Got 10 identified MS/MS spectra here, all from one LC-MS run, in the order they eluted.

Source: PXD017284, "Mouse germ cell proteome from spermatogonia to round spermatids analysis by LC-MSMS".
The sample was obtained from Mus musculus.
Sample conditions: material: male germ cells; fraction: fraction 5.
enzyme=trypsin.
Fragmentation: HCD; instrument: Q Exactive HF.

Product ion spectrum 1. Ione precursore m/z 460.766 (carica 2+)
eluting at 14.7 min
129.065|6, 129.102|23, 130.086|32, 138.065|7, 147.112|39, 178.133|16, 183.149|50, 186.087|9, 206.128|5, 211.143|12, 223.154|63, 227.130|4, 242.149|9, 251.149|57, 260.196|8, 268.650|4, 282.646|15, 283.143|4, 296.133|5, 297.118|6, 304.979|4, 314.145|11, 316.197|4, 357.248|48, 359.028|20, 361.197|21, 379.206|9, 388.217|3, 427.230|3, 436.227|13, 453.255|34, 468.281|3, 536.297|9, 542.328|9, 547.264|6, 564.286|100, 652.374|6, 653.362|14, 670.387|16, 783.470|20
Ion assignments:
m/z 129.102: y1-H2O
m/z 130.086: y1-NH3
m/z 147.112: y1
m/z 183.149: PI-CO internal
m/z 186.087: QG internal
m/z 211.143: PI internal
m/z 223.154: a2
m/z 242.149: LQ internal
m/z 251.149: b2
m/z 260.196: y2
m/z 282.646: b5^2
m/z 314.145: QGQ internal
m/z 357.248: y3
m/z 361.197: b3-H2O
m/z 379.206: b3
m/z 427.230: LQGQ internal
m/z 436.227: b4
m/z 468.281: y4-NH3
m/z 542.328: y5
m/z 547.264: b5-NH3
m/z 564.286: b5
m/z 653.362: y6-NH3
m/z 670.387: y6
m/z 783.470: y7
Peptide candidates:
* HLQGQPIK | 99%
Monoisotopic mass: 919.5240 Da | Intensity explained: 82% | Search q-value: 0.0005 | Organism: Mus musculus | Termini: one end was not made by the enzyme

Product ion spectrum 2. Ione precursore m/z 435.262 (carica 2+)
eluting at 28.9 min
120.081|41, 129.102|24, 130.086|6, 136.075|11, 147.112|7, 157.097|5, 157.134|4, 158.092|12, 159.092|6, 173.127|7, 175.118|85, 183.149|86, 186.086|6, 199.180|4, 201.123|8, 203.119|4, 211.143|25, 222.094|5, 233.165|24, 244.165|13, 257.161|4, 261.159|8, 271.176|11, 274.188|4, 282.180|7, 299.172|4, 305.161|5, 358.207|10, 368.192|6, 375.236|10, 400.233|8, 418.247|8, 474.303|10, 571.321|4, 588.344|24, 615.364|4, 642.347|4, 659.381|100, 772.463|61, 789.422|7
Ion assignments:
m/z 158.092: y1-NH3
m/z 173.127: VT-CO internal
m/z 175.118: y1
m/z 183.149: a2
m/z 186.086: AN internal
m/z 201.123: VT internal
m/z 211.143: b2
m/z 257.161: y2-NH3
m/z 274.188: y2
m/z 282.180: b3
m/z 299.172: LAN internal
m/z 358.207: y3-NH3
m/z 375.236: y3
m/z 474.303: y4
m/z 571.321: y5-NH3
m/z 588.344: y5
m/z 642.347: y6-NH3
m/z 659.381: y6
m/z 772.463: y7
Peptide candidates:
* PLANVTVR | 99%
Monoisotopic mass: 868.5131 Da | Intensity explained: 69% | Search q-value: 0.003 | Organism: Mus musculus

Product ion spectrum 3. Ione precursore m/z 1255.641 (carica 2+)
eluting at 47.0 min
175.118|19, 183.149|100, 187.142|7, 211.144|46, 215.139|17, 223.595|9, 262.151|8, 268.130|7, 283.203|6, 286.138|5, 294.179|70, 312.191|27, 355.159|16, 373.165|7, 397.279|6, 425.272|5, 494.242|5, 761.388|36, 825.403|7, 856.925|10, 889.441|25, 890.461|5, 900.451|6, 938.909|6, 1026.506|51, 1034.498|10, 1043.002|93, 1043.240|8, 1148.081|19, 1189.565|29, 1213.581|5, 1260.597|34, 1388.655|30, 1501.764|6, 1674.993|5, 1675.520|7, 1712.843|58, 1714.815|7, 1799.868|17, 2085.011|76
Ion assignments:
m/z 175.118: y1
m/z 183.149: PI-CO internal
m/z 187.142: a2
m/z 211.144: PI internal
m/z 215.139: b2
m/z 262.151: y2
m/z 268.130: PST-H2O internal
m/z 286.138: PST internal
m/z 294.179: b3-H2O
m/z 312.191: b3
m/z 397.279: a4
m/z 425.272: b4
m/z 761.388: y7
m/z 856.925: y15^2
m/z 889.441: y8
m/z 900.451: y16^2
m/z 1026.506: y9
m/z 1034.498: y19-NH3^2
m/z 1043.002: y19^2
m/z 1148.081: y21^2
m/z 1189.565: y10
m/z 1260.597: y11
m/z 1388.655: y12
m/z 1501.764: y13
m/z 1712.843: y15
m/z 1799.868: y16
m/z 2085.011: y19
Peptide candidates:
* LTPIPSTSPNLQAYHQGNTQVSR at M+1 | 99%
Monoisotopic mass: 2508.2721 Da | Intensity explained: 90% | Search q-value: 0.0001 | Organism: Mus musculus

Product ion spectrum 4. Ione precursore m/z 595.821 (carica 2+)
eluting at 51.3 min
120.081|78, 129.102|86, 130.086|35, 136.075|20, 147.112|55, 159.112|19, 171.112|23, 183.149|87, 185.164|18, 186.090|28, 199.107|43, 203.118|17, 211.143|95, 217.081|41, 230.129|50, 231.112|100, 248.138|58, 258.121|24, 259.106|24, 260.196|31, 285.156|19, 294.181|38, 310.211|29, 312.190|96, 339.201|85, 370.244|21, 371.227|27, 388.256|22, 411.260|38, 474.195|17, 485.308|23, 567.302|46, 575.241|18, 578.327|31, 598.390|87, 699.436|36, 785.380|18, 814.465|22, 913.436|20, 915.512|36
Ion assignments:
m/z 120.081: imm. F
m/z 129.102: y1-H2O
m/z 130.086: y1-NH3
m/z 147.112: y1
m/z 248.138: a2
m/z 258.121: b2-H2O
m/z 259.106: b2-NH3
m/z 260.196: y2
m/z 294.181: TPL-H2O internal
m/z 312.190: TPL internal
m/z 339.201: PLQ internal
m/z 370.244: y3-H2O
m/z 371.227: y3-NH3
m/z 388.256: y3
m/z 474.195: b4-H2O
m/z 575.241: b5-H2O
m/z 598.390: y5
m/z 699.436: y6
m/z 785.380: b7-H2O
m/z 814.465: y7
m/z 913.436: b8-H2O
m/z 915.512: y8
Peptide candidates:
* QFTDTPLQIK | 99%
Monoisotopic mass: 1189.6343 Da | Intensity explained: 56% | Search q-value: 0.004 | Termini: one end was not made by the enzyme

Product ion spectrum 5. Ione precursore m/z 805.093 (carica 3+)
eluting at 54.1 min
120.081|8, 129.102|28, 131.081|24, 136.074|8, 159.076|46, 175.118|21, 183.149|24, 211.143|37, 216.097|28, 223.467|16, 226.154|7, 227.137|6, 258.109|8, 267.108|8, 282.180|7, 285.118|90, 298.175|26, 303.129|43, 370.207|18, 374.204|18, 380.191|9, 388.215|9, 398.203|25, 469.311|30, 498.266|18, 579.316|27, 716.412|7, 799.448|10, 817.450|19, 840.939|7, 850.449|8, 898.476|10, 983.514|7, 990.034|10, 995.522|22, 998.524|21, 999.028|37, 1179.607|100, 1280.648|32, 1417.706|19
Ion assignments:
m/z 131.081: a2
m/z 159.076: b2
m/z 175.118: y1
m/z 183.149: IP-CO internal
m/z 211.143: IP internal
m/z 216.097: b3
m/z 282.180: PLA internal
m/z 285.118: b4-H2O
m/z 298.175: SIP internal
m/z 303.129: b4
m/z 398.203: b5-H2O
m/z 498.266: y10^2
m/z 840.939: y17-H2O^2
m/z 898.476: y9
m/z 995.522: y10
m/z 998.524: y20^2
m/z 999.028: y20^2+i
m/z 1179.607: y12
m/z 1280.648: y13
m/z 1417.706: y14
Peptide candidates:
* SAGSIPLSPLAHTPSPPATAASPQR at M+2 | 90%
Monoisotopic mass: 2410.2605 Da | Intensity explained: 71% | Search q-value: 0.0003 | Organism: Mus musculus

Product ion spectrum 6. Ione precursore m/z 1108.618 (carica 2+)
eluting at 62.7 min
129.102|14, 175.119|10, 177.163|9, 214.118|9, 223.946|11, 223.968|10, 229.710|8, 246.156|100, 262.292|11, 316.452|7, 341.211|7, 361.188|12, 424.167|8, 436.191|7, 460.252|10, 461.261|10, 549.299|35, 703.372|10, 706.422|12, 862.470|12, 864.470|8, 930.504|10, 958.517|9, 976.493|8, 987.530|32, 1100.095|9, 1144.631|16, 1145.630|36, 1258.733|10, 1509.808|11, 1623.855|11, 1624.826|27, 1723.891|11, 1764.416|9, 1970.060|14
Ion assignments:
m/z 175.119: y1
m/z 246.156: y2
m/z 361.188: y3
m/z 703.372: y7
m/z 706.422: b6
m/z 958.517: b8
m/z 987.530: y19^2
m/z 1144.631: y12
m/z 1145.630: y12+i
m/z 1509.808: y15
m/z 1624.826: y16
m/z 1723.891: y17
m/z 1970.060: b19
Peptide candidates:
* KILHVDN[Deamidated]HIGISIAGLTADAR at M+1 | 85%
Monoisotopic mass: 2214.2121 Da | Intensity explained: 56% | Organism: Mus musculus

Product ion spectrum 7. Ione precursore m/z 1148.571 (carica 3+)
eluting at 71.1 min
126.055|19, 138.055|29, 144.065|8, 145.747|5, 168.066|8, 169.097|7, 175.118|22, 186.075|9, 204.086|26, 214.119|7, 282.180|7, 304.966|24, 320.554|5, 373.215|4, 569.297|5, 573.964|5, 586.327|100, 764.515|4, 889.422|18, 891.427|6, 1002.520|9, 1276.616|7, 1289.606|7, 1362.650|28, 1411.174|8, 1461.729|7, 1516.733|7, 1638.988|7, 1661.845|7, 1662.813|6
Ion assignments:
m/z 169.097: PA internal
m/z 175.118: y1
m/z 569.297: y5-NH3
m/z 586.327: y5
m/z 891.427: b17^2
m/z 1002.520: y9
m/z 1289.606: b12
m/z 1362.650: y12
m/z 1461.729: y13
m/z 1516.733: b15
m/z 1661.845: y15
Peptide candidates:
* SSTFLSHSLSNQAGVHQSLVSSWLSTDPAKDR at M+1 | 90%
Monoisotopic mass: 3441.6913 Da | Intensity explained: 50% | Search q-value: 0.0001 | Organism: Mus musculus

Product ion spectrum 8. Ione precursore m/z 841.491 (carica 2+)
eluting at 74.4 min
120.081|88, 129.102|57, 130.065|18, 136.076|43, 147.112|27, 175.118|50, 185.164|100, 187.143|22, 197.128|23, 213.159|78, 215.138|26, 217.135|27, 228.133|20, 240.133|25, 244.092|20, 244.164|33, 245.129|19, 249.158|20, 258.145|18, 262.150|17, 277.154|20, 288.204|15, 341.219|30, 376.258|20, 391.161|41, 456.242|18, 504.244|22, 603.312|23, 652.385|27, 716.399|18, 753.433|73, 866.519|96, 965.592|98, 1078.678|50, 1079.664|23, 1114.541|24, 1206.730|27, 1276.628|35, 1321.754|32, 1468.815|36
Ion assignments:
m/z 120.081: imm. F
m/z 175.118: y1
m/z 185.164: a2
m/z 187.143: IT-CO internal
m/z 197.128: IT-H2O internal
m/z 213.159: b2
m/z 215.138: IT internal
m/z 228.133: QV internal
m/z 244.092: DQ internal
m/z 288.204: y2
m/z 341.219: QLV internal
m/z 391.161: FDQ internal
m/z 456.242: DQLV internal
m/z 504.244: IFDQ internal
m/z 603.312: b5
m/z 652.385: y5
m/z 716.399: b6
m/z 753.433: y6
m/z 866.519: y7
m/z 965.592: y8
m/z 1078.678: y9
m/z 1206.730: y10
m/z 1321.754: y11
m/z 1468.815: y12
Peptide candidates:
* VIFDQLVITHQVLR at M+1 | 99%
Monoisotopic mass: 1679.9723 Da | Intensity explained: 71% | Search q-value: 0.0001 | Organism: Mus musculus

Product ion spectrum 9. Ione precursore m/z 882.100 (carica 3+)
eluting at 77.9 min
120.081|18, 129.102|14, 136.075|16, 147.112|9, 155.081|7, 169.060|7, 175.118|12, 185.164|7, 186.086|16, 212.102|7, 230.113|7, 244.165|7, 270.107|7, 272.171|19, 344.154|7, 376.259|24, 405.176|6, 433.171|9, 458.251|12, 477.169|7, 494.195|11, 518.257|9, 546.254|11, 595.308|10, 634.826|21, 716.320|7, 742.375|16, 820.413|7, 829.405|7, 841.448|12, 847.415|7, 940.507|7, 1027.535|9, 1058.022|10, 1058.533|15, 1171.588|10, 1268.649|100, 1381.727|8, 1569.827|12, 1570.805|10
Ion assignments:
m/z 120.081: imm. F
m/z 136.075: imm. Y
m/z 155.081: PG internal
m/z 169.060: b2-NH3
m/z 175.118: y1
m/z 186.086: b2
m/z 212.102: NP internal
m/z 230.113: GTA internal
m/z 270.107: PN[Deamidated]G internal
m/z 272.171: y2
m/z 344.154: b4
m/z 433.171: PN[Deamidated]GY internal
m/z 458.251: y3
m/z 546.254: PN[Deamidated]GYI internal
m/z 595.308: y4
m/z 634.826: y11^2
m/z 742.375: y5
m/z 841.448: y6
m/z 940.507: y7
m/z 1027.535: y8
m/z 1058.022: y19^2
m/z 1058.533: y19^2+i
m/z 1171.588: y10
m/z 1268.649: y11
m/z 1381.727: y12
m/z 1569.827: y14
Peptide candidates:
* GQGTANPN[Deamidated]GYISTLPGSSVVFHWPR at M+1 | 85%
Monoisotopic mass: 2642.2877 Da | Intensity explained: 74% | Organism: Mus musculus

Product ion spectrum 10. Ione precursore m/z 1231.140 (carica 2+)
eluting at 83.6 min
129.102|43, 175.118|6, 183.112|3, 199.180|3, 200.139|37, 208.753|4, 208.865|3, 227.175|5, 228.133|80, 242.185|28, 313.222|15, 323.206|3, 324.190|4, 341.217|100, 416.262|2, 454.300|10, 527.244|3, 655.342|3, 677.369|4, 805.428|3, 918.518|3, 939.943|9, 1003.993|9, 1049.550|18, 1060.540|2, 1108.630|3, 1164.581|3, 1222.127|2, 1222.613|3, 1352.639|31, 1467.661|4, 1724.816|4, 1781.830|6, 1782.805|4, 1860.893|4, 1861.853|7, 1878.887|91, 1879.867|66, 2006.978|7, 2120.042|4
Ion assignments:
m/z 175.118: y1
m/z 199.180: LI-CO internal
m/z 200.139: a2
m/z 227.175: LI internal
m/z 228.133: b2
m/z 242.185: LK internal
m/z 313.222: a3
m/z 323.206: b3-H2O
m/z 324.190: b3-NH3
m/z 341.217: b3
m/z 416.262: y3
m/z 454.300: b4
m/z 527.244: PGGSLD internal
m/z 677.369: y5
m/z 805.428: y6
m/z 918.518: y7
m/z 939.943: y17^2
m/z 1003.993: y18^2
m/z 1049.550: y8
m/z 1060.540: y19^2
m/z 1108.630: b11
m/z 1164.581: y9
m/z 1222.127: parent-NH3^2
m/z 1352.639: y11
m/z 1467.661: y12
m/z 1724.816: y15
m/z 1781.830: y16
m/z 1861.853: y17-NH3
m/z 1878.887: y17
m/z 2006.978: y18
m/z 2120.042: y19
Peptide candidates:
* NLILKPGGSLDGMDMLQNFLQR at M+1 | 99%
Monoisotopic mass: 2459.2665 Da | Intensity explained: 79% | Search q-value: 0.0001 | Organism: Mus musculus